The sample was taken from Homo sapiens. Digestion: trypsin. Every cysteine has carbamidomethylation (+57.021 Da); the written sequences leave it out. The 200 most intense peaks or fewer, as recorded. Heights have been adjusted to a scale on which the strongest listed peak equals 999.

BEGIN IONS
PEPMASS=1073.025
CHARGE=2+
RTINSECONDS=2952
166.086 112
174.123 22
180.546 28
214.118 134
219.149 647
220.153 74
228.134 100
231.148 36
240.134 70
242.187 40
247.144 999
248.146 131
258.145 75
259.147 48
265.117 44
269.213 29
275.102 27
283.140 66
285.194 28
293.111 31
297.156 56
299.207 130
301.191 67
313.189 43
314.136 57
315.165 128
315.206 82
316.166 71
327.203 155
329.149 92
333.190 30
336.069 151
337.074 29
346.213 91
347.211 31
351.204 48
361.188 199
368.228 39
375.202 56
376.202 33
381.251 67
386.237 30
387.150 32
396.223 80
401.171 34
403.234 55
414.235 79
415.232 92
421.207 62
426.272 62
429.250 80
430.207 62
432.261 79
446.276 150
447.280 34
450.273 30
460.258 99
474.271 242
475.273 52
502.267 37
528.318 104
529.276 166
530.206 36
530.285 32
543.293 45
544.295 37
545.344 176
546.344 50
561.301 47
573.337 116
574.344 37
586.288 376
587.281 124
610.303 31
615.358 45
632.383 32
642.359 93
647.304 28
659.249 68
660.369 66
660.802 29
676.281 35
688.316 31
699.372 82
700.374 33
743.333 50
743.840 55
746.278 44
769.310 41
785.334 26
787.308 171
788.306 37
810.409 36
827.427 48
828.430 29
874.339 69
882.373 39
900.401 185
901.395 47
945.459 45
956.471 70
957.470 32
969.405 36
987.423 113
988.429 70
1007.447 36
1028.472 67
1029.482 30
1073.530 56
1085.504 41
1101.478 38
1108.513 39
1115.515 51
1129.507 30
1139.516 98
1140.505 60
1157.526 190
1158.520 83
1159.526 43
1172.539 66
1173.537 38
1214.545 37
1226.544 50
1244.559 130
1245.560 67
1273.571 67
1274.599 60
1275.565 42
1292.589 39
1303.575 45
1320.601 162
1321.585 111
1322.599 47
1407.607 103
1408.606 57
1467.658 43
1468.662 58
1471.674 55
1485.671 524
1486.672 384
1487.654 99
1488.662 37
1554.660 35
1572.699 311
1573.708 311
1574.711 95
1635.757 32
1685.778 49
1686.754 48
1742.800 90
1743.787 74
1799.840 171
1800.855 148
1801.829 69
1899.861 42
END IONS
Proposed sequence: VFVGGLSPDTSEEQIKEYF (prob. 0.99)
Elemental formula: C98H145N21O33
Calculated monoisotopic mass: 2144.0314 Da
Share of listed intensity explained: 54%
Source protein: Heterogeneous nuclear ribonucleoprotein D-like (HNRNPDL, O14979)
Position in protein: 235-253
Precursor neutral mass: 2144.035 Da
Residues whose order the peaks leave open: V1-F2, P8-D9, K16-E17
Identified fragments: {"166.086": "y1", "214.118": "int(VGG)", "219.149": "a2", "220.153": "a2 isotope", "228.134": "int(GGL)", "240.134": "int(KE-H2O)", "242.187": "int(IK)", "247.144": "b2", "248.146": "b2 isotope", "258.145": "int(KE)", "265.117": "int(EY-CO)", "275.102": "int(EY-H2O)", "293.111": "int(EY)", "314.136": "int(PDT)", "315.165": "int(GGLS)", "327.203": "int(VGGL)", "329.149": "y2", "346.213": "b3", "361.188": "int(FVGG)", "387.150": "int(EEQ)", "403.234": "b4", "421.207": "int(KEY)", "432.261": "a5", "460.258": "b5", "530.206": "int(PDTSE)", "545.344": "a6", "546.344": "a6 isotope", "573.337": "b6", "574.344": "b6 isotope", "586.288": "y4", "642.359": "b7-H2O", "659.249": "int(PDTSEE)", "660.369": "b7", "699.372": "y5", "700.374": "y5 isotope", "743.333": "y12²⁺", "743.840": "y12²⁺ isotope", "810.409": "y6-NH3", "827.427": "y6", "828.430": "y6 isotope", "956.471": "y7", "957.470": "y7 isotope", "1085.504": "y8", "1172.539": "y9", "1173.537": "y9 isotope", "1273.571": "y10", "1467.658": "y12-H2O", "1468.662": "y12-NH3", "1485.671": "y12", "1486.672": "y12 isotope", "1572.699": "y13", "1573.708": "y13 isotope", "1574.711": "y13 2nd isotope", "1685.778": "y14", "1742.800": "y15", "1799.840": "y16", "1800.855": "y16 isotope"}